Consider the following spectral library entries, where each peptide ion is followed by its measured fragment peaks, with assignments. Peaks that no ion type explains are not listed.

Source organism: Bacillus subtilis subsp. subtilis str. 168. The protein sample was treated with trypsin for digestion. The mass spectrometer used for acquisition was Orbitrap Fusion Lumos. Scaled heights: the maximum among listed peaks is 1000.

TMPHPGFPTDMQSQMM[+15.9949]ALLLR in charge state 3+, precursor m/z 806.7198
175.119, 517 [y1]
205.100, 597 [a2]
288.203, 653 [y2]
401.287, 732 [y3]
432.246, 354 [y7^2]
467.207, 405 [b4]
514.370, 361 [y4]
585.409, 648 [y5]
615.276, 474 [PGFPTD internal]
732.443, 649 [y6]
768.350, 742 [b7]
800.715, 478 [precursor-18^3]
801.051, 1000 [precursor-17^3]
863.487, 750 [y7]
976.471, 444 [y17^2]
991.542, 481 [y8]
1014.575, 397 [y9-64]
1078.572, 634 [y9]
1081.478, 863 [b10]
1212.517, 514 [b11]
Match probability: 95%
Runners-up: TMPHPGFPTDMQSQM[+15.9949]MALLLR (confidence 5%)

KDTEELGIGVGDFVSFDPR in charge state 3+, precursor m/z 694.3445
120.081, 191 [imm(F)]
175.119, 32 [y1]
235.108, 47 [SF internal]
272.172, 1000 [y2]
320.124, 53 [GDF internal]
329.146, 61 [GVGD internal]
387.198, 40 [y3]
472.240, 81 [b9^2]
521.775, 100 [b10^2]
534.268, 146 [y4]
598.292, 48 [y11^2]
603.262, 51 [b5]
621.299, 636 [y5]
681.333, 119 [b13^2]
688.343, 49 [precursor-18^3]
716.346, 104 [b6]
720.368, 242 [y6]
721.861, 38 [b14-18^2]
730.868, 59 [b14^2]
765.379, 52 [b15-18^2]
773.367, 164 [b7]
867.437, 114 [y7]
886.452, 182 [b8]
896.427, 40 [b17-18^2]
905.431, 39 [b17^2]
925.461, 46 [b9-18]
943.473, 218 [b9]
982.463, 61 [y8]
1039.485, 243 [y9]
1042.542, 73 [b10]
1214.590, 157 [b12]
1361.658, 87 [b13]
Match probability: 99%